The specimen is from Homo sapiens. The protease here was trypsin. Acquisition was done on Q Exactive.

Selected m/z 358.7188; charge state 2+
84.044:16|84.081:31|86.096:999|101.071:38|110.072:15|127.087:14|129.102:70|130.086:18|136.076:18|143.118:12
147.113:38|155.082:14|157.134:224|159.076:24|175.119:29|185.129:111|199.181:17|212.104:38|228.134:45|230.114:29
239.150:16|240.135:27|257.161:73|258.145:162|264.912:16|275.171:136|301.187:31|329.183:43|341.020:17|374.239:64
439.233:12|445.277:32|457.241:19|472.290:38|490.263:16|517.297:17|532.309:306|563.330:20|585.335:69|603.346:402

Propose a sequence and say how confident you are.
1. IASAVQK	99%

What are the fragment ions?
imm Q-NH3 84.044
imm K-NH3 84.081
imm L/I 86.096
imm Q 101.071
y1-H2O 129.102
y1-NH3 130.086
y1 147.113
a2 157.134
AS internal 159.076
b2 185.129
ASA-H2O internal 212.104
VQ internal 228.134
ASA internal 230.114
y2-H2O 257.161
y2-NH3 258.145
y2 275.171
ASAV internal 329.183
y3 374.239
y4 445.277
y5 532.309
y6-H2O 585.335
y6 603.346

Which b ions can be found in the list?
b2.

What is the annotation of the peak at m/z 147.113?
The signal at m/z 147.113 is annotated y1: the last residue (K), charge 1+.

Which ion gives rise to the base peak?
For m/z 86.096, the assignment is imm L/I: the immonium ion of leucine or isoleucine.

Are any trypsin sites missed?
It has none.